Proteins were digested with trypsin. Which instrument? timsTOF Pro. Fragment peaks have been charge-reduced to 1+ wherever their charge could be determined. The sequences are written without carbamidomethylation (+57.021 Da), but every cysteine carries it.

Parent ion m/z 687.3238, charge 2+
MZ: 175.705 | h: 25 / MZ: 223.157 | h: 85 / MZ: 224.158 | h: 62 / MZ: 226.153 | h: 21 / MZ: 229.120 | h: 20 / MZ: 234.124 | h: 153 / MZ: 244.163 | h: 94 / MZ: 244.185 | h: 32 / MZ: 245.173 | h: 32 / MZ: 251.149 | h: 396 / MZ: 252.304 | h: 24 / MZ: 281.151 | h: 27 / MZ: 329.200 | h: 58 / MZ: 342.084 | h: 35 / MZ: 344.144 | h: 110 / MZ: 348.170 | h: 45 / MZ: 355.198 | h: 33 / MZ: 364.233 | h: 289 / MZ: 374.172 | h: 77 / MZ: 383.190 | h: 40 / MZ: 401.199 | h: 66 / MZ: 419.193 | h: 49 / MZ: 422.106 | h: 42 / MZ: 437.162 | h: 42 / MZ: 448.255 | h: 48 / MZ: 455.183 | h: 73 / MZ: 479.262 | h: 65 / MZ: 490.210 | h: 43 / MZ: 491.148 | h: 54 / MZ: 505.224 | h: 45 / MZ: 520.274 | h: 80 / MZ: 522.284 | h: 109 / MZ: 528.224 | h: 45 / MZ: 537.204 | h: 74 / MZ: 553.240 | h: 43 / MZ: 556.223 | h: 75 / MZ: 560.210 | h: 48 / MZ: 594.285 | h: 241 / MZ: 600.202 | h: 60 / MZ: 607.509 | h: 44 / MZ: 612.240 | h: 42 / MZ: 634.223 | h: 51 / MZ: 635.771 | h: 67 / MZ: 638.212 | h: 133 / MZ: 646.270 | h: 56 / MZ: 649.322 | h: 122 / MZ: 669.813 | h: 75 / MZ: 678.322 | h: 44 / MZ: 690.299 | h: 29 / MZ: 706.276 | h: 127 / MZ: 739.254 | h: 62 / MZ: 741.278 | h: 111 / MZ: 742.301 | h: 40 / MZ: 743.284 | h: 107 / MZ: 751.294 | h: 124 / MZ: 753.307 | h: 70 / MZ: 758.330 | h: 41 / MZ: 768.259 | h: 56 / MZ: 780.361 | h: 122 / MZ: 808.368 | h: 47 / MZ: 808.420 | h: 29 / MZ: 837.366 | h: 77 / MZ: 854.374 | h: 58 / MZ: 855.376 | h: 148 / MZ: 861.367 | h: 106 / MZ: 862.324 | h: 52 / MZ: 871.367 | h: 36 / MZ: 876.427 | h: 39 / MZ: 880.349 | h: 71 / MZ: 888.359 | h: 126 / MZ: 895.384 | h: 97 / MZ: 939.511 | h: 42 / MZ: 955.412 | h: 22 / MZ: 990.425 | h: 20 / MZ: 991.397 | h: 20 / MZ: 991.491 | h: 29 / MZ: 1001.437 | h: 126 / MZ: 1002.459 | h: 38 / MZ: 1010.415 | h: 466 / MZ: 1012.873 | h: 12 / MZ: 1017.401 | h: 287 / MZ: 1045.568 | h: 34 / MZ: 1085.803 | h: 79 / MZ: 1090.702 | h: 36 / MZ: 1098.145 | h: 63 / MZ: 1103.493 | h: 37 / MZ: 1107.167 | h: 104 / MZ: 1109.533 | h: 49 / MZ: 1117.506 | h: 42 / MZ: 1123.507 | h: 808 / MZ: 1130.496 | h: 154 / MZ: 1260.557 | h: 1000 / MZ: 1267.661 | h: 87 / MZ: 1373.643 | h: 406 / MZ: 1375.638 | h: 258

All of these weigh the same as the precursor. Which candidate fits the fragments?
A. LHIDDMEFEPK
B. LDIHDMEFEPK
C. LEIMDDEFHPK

A, sequence LHIDDMEFEPK. Matching b and y ions: 15 for A, 12 for B and 3 for C.

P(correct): 99%
Interpreted peaks: 223.157 (a(2)), 226.153 (y(2)-H2O), 229.120 (internal ID), 244.163 (y(2)), 251.149 (b(2)), 344.144 (internal IDD), 355.198 (y(3)-H2O), 364.233 (b(3)), 374.172 (internal FEP), 479.262 (b(4)), 491.148 (internal DDME), 520.274 (y(4)), 537.204 (internal MEFE), 553.240 (y(9)-H2O++), 594.285 (b(5)), 649.322 (y(5)), 678.322 (parent-H2O++), 780.361 (y(6)), 854.374 (b(7)), 895.384 (y(7)), 1001.437 (b(8)), 1010.415 (y(8)), 1123.507 (y(9)), 1130.496 (b(9)), 1260.557 (y(10)), 1373.643 (parent)